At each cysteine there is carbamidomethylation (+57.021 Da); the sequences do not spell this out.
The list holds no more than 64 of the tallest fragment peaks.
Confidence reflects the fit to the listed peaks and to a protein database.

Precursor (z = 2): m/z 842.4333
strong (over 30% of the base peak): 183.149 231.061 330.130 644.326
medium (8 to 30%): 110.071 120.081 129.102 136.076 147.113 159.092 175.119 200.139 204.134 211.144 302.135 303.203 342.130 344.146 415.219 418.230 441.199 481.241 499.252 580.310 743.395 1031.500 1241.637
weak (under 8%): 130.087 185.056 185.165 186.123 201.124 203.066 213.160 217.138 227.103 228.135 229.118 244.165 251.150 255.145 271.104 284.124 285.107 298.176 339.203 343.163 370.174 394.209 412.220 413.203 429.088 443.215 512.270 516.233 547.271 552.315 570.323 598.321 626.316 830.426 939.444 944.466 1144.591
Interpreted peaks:
y1: 147.113
y2: 204.134
y3: 303.203
y4: 418.230
y5: 547.271
y6: 644.326
y7: 743.395
y8: 830.426
y9: 944.466
y10: 1031.500
y11: 1144.591
y12: 1241.637
b2: 231.061
b3: 330.130
b4: 443.215
y1-H2O: 129.102
y1-NH3: 130.087
y2-H2O: 186.123
y6-H2O: 626.316
a2: 203.066
a3: 302.135
a4: 415.219
internal LP-CO: 183.149
internal VL-CO: 185.165
internal LS: 201.124
internal LP: 211.144
internal VL: 213.160
internal PE: 227.103
internal PLS: 298.176
internal PED: 342.130
internal EDV: 344.146
internal PLSN: 412.220
internal SVPE: 413.203
internal VPED: 441.199
internal PLSNS: 499.252
internal PLSNSV: 598.321
Leading candidate: N[+0.9840]DVLPLSNSVPEDVGK
Confidence: high
Mods: deamidation on N1; Chemical formula: C72H118N18O28; Precursor mass error: +9.3 ppm; Matched intensity: 74%; Backbone bonds with an ion: 14 of 15; From protein: Small glutamine-rich tetratricopeptide repeat-containing protein beta (SGTB, Q96EQ0); Position in protein: 69-84; Organism: Homo sapiens; Measured neutral mass: 1682.852 Da; Stretches of unproven order: N1-D2

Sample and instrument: In terms of species, the sample is from Homo sapiens. Experimental condition: clinical group: histologically normal; time: adult; material: CD4+ T cells; extract: basic reversed-phase peptide fractionation; method: basic reversed-phase fractionation, LTQ Orbitrap Velos; fraction: 16. Protease: trypsin. Tandem mass spectra were obtained by HCD.